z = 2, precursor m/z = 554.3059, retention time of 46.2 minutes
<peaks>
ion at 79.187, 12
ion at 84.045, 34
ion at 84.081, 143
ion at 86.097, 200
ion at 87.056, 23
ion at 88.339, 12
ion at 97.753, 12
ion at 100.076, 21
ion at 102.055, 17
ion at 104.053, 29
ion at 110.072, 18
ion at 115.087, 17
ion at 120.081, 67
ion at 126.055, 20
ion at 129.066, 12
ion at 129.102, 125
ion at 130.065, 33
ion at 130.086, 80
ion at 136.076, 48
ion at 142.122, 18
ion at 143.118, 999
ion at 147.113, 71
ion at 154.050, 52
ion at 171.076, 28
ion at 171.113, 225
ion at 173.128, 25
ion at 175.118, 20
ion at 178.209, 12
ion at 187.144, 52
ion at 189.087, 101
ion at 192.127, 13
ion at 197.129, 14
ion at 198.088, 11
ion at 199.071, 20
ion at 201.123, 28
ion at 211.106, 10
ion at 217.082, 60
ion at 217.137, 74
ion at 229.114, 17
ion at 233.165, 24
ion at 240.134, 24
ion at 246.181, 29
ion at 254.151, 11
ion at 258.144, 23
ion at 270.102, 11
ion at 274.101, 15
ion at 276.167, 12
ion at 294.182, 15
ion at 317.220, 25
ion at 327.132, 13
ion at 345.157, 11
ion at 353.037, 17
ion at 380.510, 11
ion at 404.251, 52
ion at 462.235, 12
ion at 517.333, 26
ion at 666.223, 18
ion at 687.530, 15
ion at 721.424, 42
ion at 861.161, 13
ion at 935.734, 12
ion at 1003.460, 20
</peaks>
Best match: AVSEGFISAVK (confidence 0.99)
Modifications: none
Elemental formula: C50H82N12O16
Calculated monoisotopic mass: 1106.5972 Da
Mass error: +0.1 ppm
Matched intensity: 75%
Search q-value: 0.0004
Protein's organism: Priestia megaterium
Stretches of unproven order: A1-V2, G5-F6
Explained peaks: 147.113 is y1, 246.181 is y2, 317.220 is y3, 404.251 is y4, 517.333 is y5, 721.424 is y7, 171.113 is b2, 258.144 is b3, 129.102 is y1-H2O, 130.086 is y1-NH3, 240.134 is b3-H2O, 143.118 is a2, 173.128 is IS-CO internal, 189.087 is SE-CO internal, 199.071 is SE-H2O internal, 201.123 is IS internal, 217.082 is SE internal, 274.101 is SEG internal, 84.045 is E-H2O immonium, 84.081 is K-NH3 immonium, 86.097 is L/I immonium, 102.055 is E immonium, 120.081 is F immonium

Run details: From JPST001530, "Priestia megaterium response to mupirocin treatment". organism=Priestia megaterium NBRC 15308 = ATCC 14581. Proteomic analysis of Priestia megaterium cells on a Q Exactive mass spectrometer. Recorded for this sample: strain: NBRC 15308 (ATCC 14581). Digestion of the proteins employed trypsin. Acquisition was done on Q Exactive.